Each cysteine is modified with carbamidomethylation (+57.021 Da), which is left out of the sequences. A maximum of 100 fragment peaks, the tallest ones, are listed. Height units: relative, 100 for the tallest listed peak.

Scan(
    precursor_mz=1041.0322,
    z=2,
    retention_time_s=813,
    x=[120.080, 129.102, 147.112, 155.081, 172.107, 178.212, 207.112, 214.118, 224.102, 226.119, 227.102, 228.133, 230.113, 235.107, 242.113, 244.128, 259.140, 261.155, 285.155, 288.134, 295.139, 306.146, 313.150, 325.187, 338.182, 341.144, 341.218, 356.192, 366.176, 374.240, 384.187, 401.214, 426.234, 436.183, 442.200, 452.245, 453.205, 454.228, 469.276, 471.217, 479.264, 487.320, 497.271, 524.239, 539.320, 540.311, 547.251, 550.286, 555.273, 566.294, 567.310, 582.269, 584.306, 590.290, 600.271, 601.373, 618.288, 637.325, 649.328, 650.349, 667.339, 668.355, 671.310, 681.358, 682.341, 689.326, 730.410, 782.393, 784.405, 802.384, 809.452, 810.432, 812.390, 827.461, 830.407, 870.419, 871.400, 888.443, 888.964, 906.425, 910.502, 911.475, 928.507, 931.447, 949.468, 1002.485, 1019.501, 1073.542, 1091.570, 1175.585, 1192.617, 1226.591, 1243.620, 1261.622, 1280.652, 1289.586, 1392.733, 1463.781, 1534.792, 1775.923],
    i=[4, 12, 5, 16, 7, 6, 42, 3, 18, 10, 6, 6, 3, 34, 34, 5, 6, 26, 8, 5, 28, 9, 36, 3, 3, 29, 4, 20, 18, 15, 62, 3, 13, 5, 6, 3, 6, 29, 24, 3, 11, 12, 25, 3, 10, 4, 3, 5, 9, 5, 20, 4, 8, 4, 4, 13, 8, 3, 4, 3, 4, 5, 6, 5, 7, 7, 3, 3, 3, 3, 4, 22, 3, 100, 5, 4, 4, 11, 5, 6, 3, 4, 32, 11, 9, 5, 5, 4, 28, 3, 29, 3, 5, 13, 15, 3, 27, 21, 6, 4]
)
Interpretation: SFAPGSAALSTYTPENLLNK - 99%
Modified residues: none; Elemental formula: C93H145N23O31; Error: +1.0 ppm; Explained intensity: 70%; Bonds covered: 15 of 19; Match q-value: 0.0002; Measured neutral mass: 2080.050 Da; Residues the ladder does not order: S1-F2, P4-S6, L9-S10
Peak assignments: 147.112 -> y1; 261.155 -> y2; 374.240 -> y3; 487.320 -> y4; 601.373 -> y5; 730.410 -> y6; 827.461 -> y7; 928.507 -> y8; 1091.570 -> y9; 1192.617 -> y10; 1392.733 -> y12; 1463.781 -> y13; 1534.792 -> y14; 1775.923 -> y17; 235.107 -> b2; 306.146 -> b3; 547.251 -> b6; 618.288 -> b7; 689.326 -> b8; 129.102 -> y1-H2O; 244.128 -> y2-NH3; 809.452 -> y7-H2O; 810.432 -> y7-NH3; 910.502 -> y8-H2O; 911.475 -> y8-NH3; 1175.585 -> y10-NH3; 1261.622 -> y11-H2O; 288.134 -> b3-H2O; 600.271 -> b7-H2O; 671.310 -> b8-H2O; 784.405 -> b9-H2O; 207.112 -> a2; 590.290 -> a7; 155.081 -> internal PG; 224.102 -> internal PGS-H2O; 226.119 -> internal APG; 227.102 -> internal PE; 228.133 -> internal NL; 230.113 -> internal SAA; 242.113 -> internal PGS; 313.150 -> internal APGS; 341.144 -> internal PEN; 341.218 -> internal NLL; 384.187 -> internal PGSAA; 454.228 -> internal PENL; 497.271 -> internal PGSAAL; 567.310 -> internal PENLL; 681.358 -> internal PENLLN; 120.080 -> immonium F

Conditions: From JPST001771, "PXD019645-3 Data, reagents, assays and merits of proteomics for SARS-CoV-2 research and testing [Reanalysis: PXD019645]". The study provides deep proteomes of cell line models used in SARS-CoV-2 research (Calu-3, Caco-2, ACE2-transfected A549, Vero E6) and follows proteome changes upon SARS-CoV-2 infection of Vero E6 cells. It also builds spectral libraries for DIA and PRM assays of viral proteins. Experimental condition: material: cells. Proteolysis: trypsin. The experiment used Orbitrap Fusion Lumos as its mass spectrometer.